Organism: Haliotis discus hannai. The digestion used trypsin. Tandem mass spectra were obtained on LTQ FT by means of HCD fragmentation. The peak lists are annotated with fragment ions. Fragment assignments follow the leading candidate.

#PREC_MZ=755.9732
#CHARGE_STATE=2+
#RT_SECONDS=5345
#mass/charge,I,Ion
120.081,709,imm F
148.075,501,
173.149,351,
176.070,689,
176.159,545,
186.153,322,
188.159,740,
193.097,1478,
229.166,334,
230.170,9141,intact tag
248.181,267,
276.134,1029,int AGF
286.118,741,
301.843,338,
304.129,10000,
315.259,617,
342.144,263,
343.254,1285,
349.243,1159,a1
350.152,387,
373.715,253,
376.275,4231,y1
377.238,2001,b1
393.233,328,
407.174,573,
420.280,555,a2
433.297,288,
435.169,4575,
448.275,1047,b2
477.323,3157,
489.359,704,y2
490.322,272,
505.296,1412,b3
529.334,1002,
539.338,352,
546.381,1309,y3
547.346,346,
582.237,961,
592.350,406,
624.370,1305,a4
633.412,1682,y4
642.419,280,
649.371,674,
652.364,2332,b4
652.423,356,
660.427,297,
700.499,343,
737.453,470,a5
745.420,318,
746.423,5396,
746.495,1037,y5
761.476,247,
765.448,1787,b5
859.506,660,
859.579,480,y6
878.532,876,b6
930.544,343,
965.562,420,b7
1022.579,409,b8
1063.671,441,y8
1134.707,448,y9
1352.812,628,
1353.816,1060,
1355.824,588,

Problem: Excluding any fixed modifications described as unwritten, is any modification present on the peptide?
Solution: Yes (a TMT 6/10/11-plex tag on the N-terminus and a TMT 6/10/11-plex tag on K10).

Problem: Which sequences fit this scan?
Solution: (+229.16)-FAGFLLSGIK(+229.16)
Chance of being right: 99%

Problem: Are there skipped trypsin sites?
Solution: Missed cleavages: none.

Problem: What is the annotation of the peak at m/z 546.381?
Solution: The ion observed at m/z 546.381 is y3. It represents the last 3 residues (GIK), charge 1+.

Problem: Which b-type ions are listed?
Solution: b1, b2, b3, b4, b5, b6, b7 and b8.

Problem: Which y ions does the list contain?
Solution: y1, y2, y3, y4, y5, y6, y8 and y9.